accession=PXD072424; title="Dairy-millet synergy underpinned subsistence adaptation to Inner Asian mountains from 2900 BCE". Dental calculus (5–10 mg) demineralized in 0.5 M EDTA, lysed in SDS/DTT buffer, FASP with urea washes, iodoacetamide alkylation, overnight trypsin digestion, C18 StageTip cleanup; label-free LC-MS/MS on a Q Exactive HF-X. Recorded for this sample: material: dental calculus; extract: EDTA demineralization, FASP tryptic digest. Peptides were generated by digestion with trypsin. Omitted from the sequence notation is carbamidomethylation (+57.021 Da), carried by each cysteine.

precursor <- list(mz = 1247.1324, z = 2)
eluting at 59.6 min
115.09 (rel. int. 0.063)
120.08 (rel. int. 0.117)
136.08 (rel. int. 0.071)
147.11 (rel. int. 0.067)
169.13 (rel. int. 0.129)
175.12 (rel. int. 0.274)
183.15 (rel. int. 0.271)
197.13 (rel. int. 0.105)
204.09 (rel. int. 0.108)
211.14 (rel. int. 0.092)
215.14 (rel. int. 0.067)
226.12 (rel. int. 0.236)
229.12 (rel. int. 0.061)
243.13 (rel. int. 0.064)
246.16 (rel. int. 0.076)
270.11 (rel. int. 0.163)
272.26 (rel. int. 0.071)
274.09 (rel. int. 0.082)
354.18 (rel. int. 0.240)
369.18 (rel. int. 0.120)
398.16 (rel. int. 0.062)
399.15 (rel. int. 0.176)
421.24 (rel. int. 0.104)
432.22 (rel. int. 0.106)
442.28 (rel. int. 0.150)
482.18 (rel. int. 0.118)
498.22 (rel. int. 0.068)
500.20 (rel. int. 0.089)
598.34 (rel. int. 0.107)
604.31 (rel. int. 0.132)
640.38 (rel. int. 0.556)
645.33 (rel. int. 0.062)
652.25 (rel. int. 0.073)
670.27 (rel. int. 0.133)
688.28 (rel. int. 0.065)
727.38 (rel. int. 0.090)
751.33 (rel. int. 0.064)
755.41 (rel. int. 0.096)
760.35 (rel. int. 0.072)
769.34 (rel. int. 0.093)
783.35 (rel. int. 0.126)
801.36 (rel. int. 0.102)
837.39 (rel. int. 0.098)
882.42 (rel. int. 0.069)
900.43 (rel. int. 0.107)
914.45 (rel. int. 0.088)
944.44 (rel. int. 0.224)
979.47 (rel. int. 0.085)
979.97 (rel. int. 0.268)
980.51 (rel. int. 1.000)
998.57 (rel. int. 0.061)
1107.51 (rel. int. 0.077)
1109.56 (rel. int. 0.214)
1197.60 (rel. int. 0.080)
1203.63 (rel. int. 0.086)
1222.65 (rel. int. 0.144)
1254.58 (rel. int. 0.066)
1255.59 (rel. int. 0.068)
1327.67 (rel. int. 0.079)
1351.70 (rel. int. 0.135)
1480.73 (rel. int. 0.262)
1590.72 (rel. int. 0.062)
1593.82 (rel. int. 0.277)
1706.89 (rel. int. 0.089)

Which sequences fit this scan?
VPGDQ(+0.98)TSTIIQ(+0.98)ELEPGVEYFIR [fairly confident]

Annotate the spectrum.
120.08 = F immonium, 136.08 = Y immonium, 169.13 = a2, 175.12 = y1, 197.13 = b2, 215.14 = int TI, 229.12 = int VE, 243.13 = int IQ(+0.98), 270.11 = int PGD, 369.18 = b4, 399.15 = int PGDQ(+0.98), 498.22 = b5, 500.20 = int PGDQ(+0.98)T, 598.34 = y4, 727.38 = y5, 769.34 = b8-H2O, 882.42 = b9-H2O, 900.43 = b9, 980.51 = y8, 1109.56 = y9, 1197.60 = y21^2, 1222.65 = y10, 1254.58 = b12-NH3, 1255.59 = b12-NH3 13C, 1351.70 = y11, 1480.73 = y12, 1593.82 = y13, 1706.89 = y14

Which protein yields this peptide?
Tenascin (TNC, P24821), residues 670 to 691.